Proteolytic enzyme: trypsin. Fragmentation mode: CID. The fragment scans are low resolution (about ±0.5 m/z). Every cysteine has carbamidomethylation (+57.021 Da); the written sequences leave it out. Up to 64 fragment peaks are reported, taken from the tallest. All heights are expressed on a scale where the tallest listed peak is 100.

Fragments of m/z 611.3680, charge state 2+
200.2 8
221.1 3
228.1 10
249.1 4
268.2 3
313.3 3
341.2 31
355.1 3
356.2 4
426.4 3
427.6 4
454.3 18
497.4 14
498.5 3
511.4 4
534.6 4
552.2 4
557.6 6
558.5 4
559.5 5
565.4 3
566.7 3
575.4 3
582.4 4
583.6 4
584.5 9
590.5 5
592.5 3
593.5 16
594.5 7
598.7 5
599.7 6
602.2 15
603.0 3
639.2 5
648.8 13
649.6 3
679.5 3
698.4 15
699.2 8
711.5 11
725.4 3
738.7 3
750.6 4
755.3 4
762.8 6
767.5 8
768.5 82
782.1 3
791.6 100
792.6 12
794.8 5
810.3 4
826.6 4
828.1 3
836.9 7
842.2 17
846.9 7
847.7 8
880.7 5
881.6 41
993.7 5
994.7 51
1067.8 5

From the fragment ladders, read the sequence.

In neutral form, the 2+ precursor at m/z 611.3680 has a mass of 1220.721 Da.

y ladder as read from the C-terminus, with water plus a proton (19.018) as the base:
y ion 268.2: +249.2 = a stretch of undetermined residues
y ion 497.4: +229.2 = a gap that fits D + N, or K/Q + T (order open)
y ion 711.5: +214.1 = a gap that fits D + V, or L/I + T (order open)
y ion 768.5: +57.0 = G
y ion 881.6: +113.1 = L/I
y ion 994.7: +113.1 = L/I
What remains between the final y ion and the whole peptide (MH+)? 227.0 = a gap that fits A + R, or K/Q + V, or L/I + N (order open)

The b ions, taken from the N-terminus, build up from a proton (1.007):
b2 228.1: +227.1 = a gap that fits A + R, or K/Q + V, or L/I + N (order open)
b3 341.2: +113.1 = L/I
b4 454.3: +113.1 = L/I
b5 511.4: +57.1 = G
b ion 826.6: +315.2 = a gap that fits E + W (order open)
b ion 1067.8: +241.2 = a gap that fits K/Q + L/I (order open)
From: last b ion; to: whole peptide (MH+ - H2O); difference: 135.9 = a stretch of undetermined residues

From b 826.6, y 497.4 and the neutral mass: 101.3 = T
From b 826.6, y 268.2 and the neutral mass: 127.9 = K/Q
From b 1067.8, y 268.2 and the neutral mass: 113.3 = L/I

What the steps support is [227.1 Da]LLG[214.1 Da]T(K/Q)L[135.9 Da]; they leave the rest open. L is written for L/I.

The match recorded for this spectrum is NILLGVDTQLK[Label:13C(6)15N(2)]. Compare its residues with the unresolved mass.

227.1: NI, 227.127 by calculation
214.1: VD, 214.095 by calculation
135.9: K[Label:13C(6)15N(2)], 136.109 by calculation
Its calculated mass is 1220.722 Da, and the precursor gives 1220.721.

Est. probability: 0.99
Interpreted peaks: a2 = 200.2; b2 = 228.1; y2 = 268.2; a3 = 313.3; b3 = 341.2; a4 = 426.4; b4 = 454.3; y4 = 497.4; y4 M+1 = 498.5; b5 = 511.4; a6 = 582.4; b6-H2O = 592.5; b6-NH3 = 593.5; b6-NH3 M+1 = 594.5; y6 = 711.5; y7-H2O = 750.6; y7 = 768.5; b8 = 826.6; y8 = 881.6; y9 = 994.7; b10 = 1067.8